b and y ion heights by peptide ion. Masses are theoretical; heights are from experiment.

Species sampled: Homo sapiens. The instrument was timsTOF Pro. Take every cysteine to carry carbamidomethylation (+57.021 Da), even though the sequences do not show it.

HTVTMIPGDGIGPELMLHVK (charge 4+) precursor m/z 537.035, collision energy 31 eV
- 338.182 ... 0.423 "b3"
- 383.240 ... 0.589 "y3"
- 439.230 ... 1.000 "b4"
- 483.776 ... 0.875 "y8 2+"
- 496.324 ... 0.423 "y4"
- 568.828 ... 0.851 "y10 2+"
- 570.270 ... 0.804 "b5"
- 627.365 ... 0.571 "y5"
- 683.354 ... 0.601 "b6"
- 703.343 ... 0.161 "b14 2+"
- 731.890 ... 0.690 "y14 2+"
- 740.449 ... 0.107 "y6"
- 825.405 ... 0.583 "b16 2+"
- 869.491 ... 0.571 "y7"
- 966.544 ... 0.458 "y8"
- 1004.534 ... 0.339 "y19 2+"
- 1023.566 ... 0.399 "y9"
- 1365.719 ... 0.411 "y13"

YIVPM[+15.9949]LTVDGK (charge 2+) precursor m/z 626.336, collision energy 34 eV
- 277.155 ... 0.219 "b2"
- 319.161 ... 0.417 "y3"
- 376.223 ... 0.292 "b3"
- 418.230 ... 0.405 "y4"
- 519.277 ... 0.470 "y5"
- 620.311 ... 0.036 "b5"
- 632.361 ... 0.211 "y6"
- 779.397 ... 0.304 "y7"
- 876.450 ... 1.000 "y8"
- 975.518 ... 0.211 "y9"
- 1088.602 ... 0.211 "y10"

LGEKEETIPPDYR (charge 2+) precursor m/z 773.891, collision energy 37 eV
- 338.182 ... 1.000 "y2"
- 453.209 ... 0.589 "y3"
- 557.293 ... 0.555 "b5"
- 647.315 ... 0.575 "y5"
- 686.336 ... 0.404 "b6"
- 760.399 ... 0.363 "y6"
- 787.383 ... 0.500 "b7"
- 861.446 ... 0.534 "y7"
- 900.467 ... 0.281 "b8"
- 990.489 ... 0.767 "y8"
- 1119.532 ... 0.315 "y9"
- 1209.600 ... 0.164 "b11"

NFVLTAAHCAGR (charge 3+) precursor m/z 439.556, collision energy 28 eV
- 300.637 ... 0.877 "y5 2+"
- 303.178 ... 0.844 "y3"
- 371.674 ... 0.749 "y7 2+"
- 463.208 ... 0.898 "y4"
- 478.740 ... 1.000 "y9 2+"
- 528.274 ... 0.884 "y10 2+"
- 600.267 ... 0.190 "y5"
- 671.304 ... 0.619 "y6"
- 717.393 ... 0.619 "b7"
- 742.341 ... 0.680 "y7"
- 843.389 ... 0.816 "y8"
- 956.473 ... 0.673 "y9"

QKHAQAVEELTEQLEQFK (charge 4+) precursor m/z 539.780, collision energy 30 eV
- 294.181 ... 0.413 "y2"
- 394.220 ... 0.304 "b3"
- 511.257 ... 1.000 "b9 2+"
- 511.761 ... 0.949 "y8 2+"
- 551.282 ... 0.710 "y4"
- 593.315 ... 0.681 "b5"
- 618.323 ... 0.312 "b11 2+"
- 664.353 ... 0.333 "b6"
- 664.366 ... 0.739 "y5"
- 763.421 ... 0.703 "b7"
- 792.425 ... 0.826 "y6"
- 1005.500 ... 0.449 "b17 2+"
- 1022.515 ... 0.297 "y8"